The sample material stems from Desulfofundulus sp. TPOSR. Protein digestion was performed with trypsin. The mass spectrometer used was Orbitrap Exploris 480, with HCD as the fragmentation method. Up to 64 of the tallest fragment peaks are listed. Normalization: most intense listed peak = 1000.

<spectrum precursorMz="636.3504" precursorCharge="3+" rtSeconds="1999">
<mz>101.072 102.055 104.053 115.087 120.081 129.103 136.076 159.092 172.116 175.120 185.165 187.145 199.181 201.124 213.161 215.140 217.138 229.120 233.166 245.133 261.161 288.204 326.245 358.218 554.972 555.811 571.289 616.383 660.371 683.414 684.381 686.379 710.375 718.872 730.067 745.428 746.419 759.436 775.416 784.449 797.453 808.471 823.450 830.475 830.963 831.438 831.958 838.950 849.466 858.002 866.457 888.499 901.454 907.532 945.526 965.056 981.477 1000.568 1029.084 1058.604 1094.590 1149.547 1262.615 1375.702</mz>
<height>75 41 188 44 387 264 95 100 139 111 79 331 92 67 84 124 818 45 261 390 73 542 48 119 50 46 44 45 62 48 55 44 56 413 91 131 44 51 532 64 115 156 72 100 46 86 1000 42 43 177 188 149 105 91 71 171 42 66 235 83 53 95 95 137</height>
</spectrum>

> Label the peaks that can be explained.
y1 175.120, y2 288.204, y7 866.457, y12++ 718.872, y13++ 775.416, y14++ 831.958, y14+++ 554.972, y15++ 888.499, b2 245.133, b3 358.218, y14-NH3++ 823.450, a2 217.138, int(IN[Deamidated]-CO) 201.124, int(IN[Deamidated]) 229.120, immonium E 102.055, immonium M 104.053, immonium F 120.081

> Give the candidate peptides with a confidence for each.
MILIGERIN[Deamidated]GMFKDIR, probability 95%